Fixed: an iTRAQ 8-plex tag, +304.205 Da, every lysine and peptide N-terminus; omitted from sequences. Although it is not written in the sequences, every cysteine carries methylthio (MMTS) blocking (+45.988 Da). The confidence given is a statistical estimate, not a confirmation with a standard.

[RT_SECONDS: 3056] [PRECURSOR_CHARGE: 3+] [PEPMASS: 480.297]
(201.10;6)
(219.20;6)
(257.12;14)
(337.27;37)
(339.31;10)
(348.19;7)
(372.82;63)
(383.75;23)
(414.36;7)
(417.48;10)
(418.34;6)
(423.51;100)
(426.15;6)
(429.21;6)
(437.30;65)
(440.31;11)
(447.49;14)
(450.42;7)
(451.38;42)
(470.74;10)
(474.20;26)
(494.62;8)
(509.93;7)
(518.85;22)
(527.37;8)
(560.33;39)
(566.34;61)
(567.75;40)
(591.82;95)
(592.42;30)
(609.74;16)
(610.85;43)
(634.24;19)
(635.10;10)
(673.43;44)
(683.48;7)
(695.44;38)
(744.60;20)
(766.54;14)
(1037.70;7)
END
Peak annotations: 437.30 b6(2+), 372.82 b5(2+), 566.34 y2, 673.43 b4, 451.38 y1, 560.33 b3, 695.44 y3, 337.27 b4(2+), 383.75 y4(2+), 744.60 b5, 766.54 y4, 447.49 b2, 440.31 y5(2+), 494.62 b7(2+)
Candidate: AALLAEDK
Confidence: highly likely
Modified residues: only the fixed ones
Molecular formula: C50[13C]14H111N15[15N]2O19
Calculated monoisotopic mass: 1437.8653 Da
Intensity explained: 48%
Bonds covered: 6 of 7
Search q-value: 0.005
Precursor neutral mass: 1437.869 Da
Residues the ladder does not order: A1-A2

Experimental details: Sample: Vitis vinifera. Conditions of this sample: strain: 41B embryogenic cell line; material: nuclei of embryogenic suspension cells; medium: half-strength MS medium with glycerol, maltose and naphthoxyacetic acid; extract: NaCl fraction (nucleosolic proteins); itraq mix: wild type (4 channels) and VvMSA-RNAi (4 channels). Protein cleavage by trypsin. Mass spectrometer: LTQ Orbitrap Velos. The fragment scans are low resolution (about ±0.5 m/z).